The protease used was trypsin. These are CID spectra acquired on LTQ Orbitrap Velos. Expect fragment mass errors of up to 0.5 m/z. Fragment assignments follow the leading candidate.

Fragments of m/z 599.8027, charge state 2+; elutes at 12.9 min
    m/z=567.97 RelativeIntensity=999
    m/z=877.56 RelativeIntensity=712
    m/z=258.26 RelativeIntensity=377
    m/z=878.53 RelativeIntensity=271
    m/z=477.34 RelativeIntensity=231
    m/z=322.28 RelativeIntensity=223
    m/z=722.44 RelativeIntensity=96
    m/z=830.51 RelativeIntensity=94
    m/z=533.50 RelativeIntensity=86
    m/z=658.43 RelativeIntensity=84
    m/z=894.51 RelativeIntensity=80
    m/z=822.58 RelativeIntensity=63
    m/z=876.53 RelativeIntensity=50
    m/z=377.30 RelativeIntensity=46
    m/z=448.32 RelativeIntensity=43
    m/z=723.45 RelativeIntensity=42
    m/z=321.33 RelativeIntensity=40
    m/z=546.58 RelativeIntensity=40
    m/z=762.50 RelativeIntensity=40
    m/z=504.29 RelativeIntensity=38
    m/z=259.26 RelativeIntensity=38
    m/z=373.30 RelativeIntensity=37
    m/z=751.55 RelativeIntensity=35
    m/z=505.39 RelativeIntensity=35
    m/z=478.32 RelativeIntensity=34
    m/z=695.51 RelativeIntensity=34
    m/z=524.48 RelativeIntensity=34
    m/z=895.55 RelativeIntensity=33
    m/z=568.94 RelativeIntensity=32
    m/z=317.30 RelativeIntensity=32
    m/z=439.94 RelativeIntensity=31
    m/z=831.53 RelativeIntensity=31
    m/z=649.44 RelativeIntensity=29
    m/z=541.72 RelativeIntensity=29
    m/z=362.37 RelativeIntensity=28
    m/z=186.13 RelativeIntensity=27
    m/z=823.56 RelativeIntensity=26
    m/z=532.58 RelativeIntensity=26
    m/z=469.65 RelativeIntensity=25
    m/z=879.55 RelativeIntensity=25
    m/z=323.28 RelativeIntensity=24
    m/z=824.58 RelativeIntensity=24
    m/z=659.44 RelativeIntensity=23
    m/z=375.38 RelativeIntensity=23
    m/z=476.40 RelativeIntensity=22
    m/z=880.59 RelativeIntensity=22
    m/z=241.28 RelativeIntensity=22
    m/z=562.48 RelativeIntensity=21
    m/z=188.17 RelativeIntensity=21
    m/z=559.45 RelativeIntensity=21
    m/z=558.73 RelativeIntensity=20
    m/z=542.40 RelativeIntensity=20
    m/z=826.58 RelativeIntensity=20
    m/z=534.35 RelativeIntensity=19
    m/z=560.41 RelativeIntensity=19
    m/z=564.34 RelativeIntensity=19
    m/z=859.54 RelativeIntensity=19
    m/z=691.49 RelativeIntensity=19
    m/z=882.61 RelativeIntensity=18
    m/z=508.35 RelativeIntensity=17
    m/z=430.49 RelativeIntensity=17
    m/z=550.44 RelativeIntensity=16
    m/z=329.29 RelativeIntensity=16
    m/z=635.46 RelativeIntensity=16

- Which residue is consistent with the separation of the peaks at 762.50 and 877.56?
  gap=115.06; residue=aspartate (D); residue mass=115.03

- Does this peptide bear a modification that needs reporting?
  Yes; an iTRAQ 8-plex tag on the N-terminus and oxidation on M7.

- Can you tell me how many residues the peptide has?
  8 amino acid residues.

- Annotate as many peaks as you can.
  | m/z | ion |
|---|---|
| 322.28 | y2 |
| 722.44 | y6 |
| 362.37 | b1 |
| 477.34 | b2 |
| 649.44 | b4 |
| 762.50 | b5 |
| 877.56 | b6 |
| 859.54 | b6-H2O |
| 478.32 | b2 13C |
| 723.45 | y6 13C |
| 878.53 | b6 13C |

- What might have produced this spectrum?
  (+304.21)-GDTALDM(+15.99)R (very likely)

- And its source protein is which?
  DNA repair protein RAD50 (Rad50, Q9JIL8, Rattus norvegicus), residues 1191 to 1198.

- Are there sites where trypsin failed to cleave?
  The peptide contains none.

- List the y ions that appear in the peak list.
  y2 and y6.